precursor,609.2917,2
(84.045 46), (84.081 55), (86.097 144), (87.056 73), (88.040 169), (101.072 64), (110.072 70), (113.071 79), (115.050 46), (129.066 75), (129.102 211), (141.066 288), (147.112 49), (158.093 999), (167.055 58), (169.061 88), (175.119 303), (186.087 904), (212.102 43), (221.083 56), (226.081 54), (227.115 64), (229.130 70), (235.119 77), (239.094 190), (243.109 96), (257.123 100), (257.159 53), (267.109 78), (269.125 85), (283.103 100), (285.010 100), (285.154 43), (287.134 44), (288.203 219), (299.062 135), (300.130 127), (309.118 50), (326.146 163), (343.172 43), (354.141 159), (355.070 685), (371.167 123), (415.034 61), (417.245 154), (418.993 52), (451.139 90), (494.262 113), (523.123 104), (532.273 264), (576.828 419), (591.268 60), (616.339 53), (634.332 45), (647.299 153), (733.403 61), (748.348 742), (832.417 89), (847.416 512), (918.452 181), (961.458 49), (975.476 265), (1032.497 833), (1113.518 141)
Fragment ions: 175.119 y1+ +R, 288.203 y2+ +I, 417.245 y3+ +E, 532.273 y4+ +D, 647.299 y5+ +D, 748.348 y6+ +T, 847.416 y7+ +V, 918.452 y8+ +A, 975.476 y9+ +G, 1032.497 y10+ +G, 186.087 b2+ +NA, 243.109 b3+ +G, 300.130 b4+ +G, 371.167 b5+ +A, 169.061 b2-NH3+, 226.081 b3-NH3+, 283.103 b4-NH3+, 354.141 b5-NH3+, 87.056 a1+, 158.093 a2+, 343.172 a5+, 101.072 AG-CO internal, 115.050 GG internal, 129.066 AG internal, 257.123 AGGA internal, 285.154 GGAV internal, 84.045 imm(E-H2O), 86.097 imm(L/I), 88.040 imm(D)
Suggested sequence: NAGGAVTDDEIR - confident, 99%
Molecular formula: C48H80N16O21; Calculated mass: 1216.5684 Da; Precursor error: +0.4 ppm; Explained intensity: 64%; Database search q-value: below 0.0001; Protein: carbonic anhydrase (FRAAL4889, Q0RG59); Location: 59-70; Order not shown by the fragments: N1-A2

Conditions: Origin (species): Frankia alni ACN14a. The sample: strain: ACN14a. Protein cleavage by trypsin. Data acquired on Q Exactive.